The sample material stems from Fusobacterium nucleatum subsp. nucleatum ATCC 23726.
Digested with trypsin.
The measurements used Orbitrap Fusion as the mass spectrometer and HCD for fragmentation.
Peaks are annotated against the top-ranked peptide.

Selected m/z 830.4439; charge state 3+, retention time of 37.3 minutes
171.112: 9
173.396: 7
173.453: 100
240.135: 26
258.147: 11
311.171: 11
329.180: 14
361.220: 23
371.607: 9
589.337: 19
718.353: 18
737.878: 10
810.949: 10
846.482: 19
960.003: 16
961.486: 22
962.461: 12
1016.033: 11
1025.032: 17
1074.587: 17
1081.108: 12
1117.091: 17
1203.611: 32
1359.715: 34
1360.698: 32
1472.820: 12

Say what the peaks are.
1359.715 is y12, 1203.611 is y10, 240.135 is b2-18, 361.220 is y3, 961.486 is y8, 846.482 is y7, 589.337 is y5, 1074.587 is y9, 960.003 is y17^2+, 329.180 is b3, 1472.820 is y13, 1016.033 is y18-17^2+, 258.147 is b2, 311.171 is b3-18, 171.112 is internal-GL

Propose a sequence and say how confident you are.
{"EKALEGLEFLGVELDKEIN(deam)SVR": "98%"}